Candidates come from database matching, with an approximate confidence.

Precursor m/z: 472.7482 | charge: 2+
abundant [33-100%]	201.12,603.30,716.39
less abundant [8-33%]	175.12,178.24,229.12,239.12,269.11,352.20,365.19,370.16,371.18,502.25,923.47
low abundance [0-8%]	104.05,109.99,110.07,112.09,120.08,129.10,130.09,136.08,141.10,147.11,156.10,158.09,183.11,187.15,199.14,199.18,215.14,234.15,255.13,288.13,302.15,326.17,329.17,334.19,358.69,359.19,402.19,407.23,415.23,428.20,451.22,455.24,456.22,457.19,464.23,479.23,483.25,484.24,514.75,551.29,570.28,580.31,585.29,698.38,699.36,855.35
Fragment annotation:
104.05 → M immonium
110.07 → H immonium
129.10 → y1-H2O+
130.09 → y1-NH3+
147.11 → y1+
187.15 → internal IT-CO
201.12 → a2+
215.14 → internal IT
229.12 → b2+
234.15 → y2+
239.12 → internal TH
269.11 → internal HM
302.15 → y5++
352.20 → internal ITH
358.69 → y6++
365.19 → y3+
370.16 → internal THM
415.23 → y7++
457.19 → internal THMS
464.23 → parent-NH3++
484.24 → y4-H2O+
502.25 → y4+
580.31 → b5+
585.29 → y5-H2O+
603.30 → y5+
698.38 → y6-H2O+
699.36 → y6-NH3+
716.39 → y6+
Leading candidate: DLITHMSK
Posterior probability: 99%
Theoretical neutral mass: 943.4797 Da
Matched intensity: 73%
Backbone bonds with an ion: 7 of 7
Measured neutral mass: 943.482 Da
Specificity: one end was not made by the enzyme

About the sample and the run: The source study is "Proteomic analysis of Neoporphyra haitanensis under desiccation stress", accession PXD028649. The biological source of the sample is Pyropia haitanensis. The digest was prepared with trypsin. Instrument: Orbitrap Fusion Lumos, HCD.